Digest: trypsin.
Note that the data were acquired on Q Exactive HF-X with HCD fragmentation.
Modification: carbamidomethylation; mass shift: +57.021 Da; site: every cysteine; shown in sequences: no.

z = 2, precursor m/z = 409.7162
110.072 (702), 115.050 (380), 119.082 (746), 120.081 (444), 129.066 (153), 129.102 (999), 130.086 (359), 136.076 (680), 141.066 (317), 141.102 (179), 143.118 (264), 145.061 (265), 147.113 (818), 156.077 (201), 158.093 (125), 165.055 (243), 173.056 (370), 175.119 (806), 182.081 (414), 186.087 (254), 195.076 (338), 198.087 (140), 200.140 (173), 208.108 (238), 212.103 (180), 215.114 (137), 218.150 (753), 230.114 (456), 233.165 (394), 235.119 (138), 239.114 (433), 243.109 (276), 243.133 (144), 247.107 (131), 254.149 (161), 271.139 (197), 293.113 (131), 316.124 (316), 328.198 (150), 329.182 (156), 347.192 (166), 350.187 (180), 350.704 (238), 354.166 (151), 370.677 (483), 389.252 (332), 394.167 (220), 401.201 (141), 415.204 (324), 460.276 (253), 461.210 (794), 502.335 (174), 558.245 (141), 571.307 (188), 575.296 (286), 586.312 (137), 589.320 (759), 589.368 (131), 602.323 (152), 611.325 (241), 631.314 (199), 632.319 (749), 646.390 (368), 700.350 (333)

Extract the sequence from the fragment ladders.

Since the precursor at m/z 409.7162 has charge 2+, its neutral mass is 817.418 Da.

y series (read from the C-terminus; start 19.018, water plus a proton):
y1 147.113: +128.095 = K
y2 218.150: +71.037 = A
y3 347.192: +129.042 = E
y4 460.276: +113.084 = L/I
y5 589.320: +129.044 = E
Delta (MH+ - last y): 229.11 = a gap that fits Q + T (order open)

Partial sequence: [229.11 Da]ELEAK. I and L are not distinguished.

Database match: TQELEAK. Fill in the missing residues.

Gap 229.11 -> TQ (229.106)
Whole peptide: calculated 817.418 Da, measured 817.418.

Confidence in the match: very strong
Peak annotations:
m/z 129.102: y1-H2O
m/z 130.086: y1-NH3
m/z 147.113: y1
m/z 200.140: y2-H2O
m/z 212.103: b2-H2O
m/z 218.150: y2
m/z 230.114: b2
m/z 329.182: y3-H2O
m/z 347.192: y3
m/z 350.187: y6-H2O 2+
m/z 401.201: prec-NH3 2+
m/z 460.276: y4
m/z 571.307: y5-H2O
m/z 589.320: y5
m/z 700.350: y6-NH3